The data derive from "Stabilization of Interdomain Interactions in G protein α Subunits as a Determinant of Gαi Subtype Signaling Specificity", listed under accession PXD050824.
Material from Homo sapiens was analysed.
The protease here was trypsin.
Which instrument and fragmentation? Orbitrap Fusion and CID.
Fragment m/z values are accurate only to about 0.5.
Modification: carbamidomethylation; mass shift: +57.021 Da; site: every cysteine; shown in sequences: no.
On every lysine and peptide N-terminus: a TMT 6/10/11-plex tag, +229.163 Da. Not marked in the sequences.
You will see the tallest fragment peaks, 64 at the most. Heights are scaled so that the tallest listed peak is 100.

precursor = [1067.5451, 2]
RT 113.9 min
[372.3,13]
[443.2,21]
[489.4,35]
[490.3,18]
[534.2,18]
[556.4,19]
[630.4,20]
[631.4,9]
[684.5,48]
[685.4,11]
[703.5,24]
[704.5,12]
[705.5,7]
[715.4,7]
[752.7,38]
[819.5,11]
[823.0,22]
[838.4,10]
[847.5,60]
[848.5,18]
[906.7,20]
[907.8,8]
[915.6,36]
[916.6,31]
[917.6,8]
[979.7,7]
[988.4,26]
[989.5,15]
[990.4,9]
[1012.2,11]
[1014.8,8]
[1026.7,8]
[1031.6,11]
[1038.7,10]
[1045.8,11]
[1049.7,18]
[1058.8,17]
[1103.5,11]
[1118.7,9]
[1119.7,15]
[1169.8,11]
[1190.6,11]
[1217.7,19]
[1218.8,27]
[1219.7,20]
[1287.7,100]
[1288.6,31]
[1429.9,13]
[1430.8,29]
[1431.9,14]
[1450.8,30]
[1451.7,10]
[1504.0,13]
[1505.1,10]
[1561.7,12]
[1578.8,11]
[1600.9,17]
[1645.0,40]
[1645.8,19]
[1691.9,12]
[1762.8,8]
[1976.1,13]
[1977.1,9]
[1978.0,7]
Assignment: AAALQYPSPSAAQDMVER (confidence 0.99)
Modified residues: only the fixed ones
Precursor mass error: +1.4 ppm
Intensity explained: 44%
Cleavages seen: 9 of 17
Protein match: Breast cancer anti-estrogen resistance protein 1 (BCAR1, P56945)
Protein's organism: Homo sapiens
Residues whose order the peaks leave open: A1-A2, P9-A11, A12-D14, M15-R18
Fragment ions:
534.2	y4
848.5	y7
1103.5	y10
1190.6	y11
1287.7	y12
1450.8	y13
1578.8	y14
1691.9	y15
1762.8	y16
372.3	b2
443.2	b3
556.4	b4
684.5	b5
847.5	b6
1031.6	b8
1600.9	b14
988.4	y9-H2O
1561.7	y14-NH3
819.5	a6
1058.8	precursor-H2O++
685.4	b5 13C
1288.6	y12 13C
1451.7	y13 13C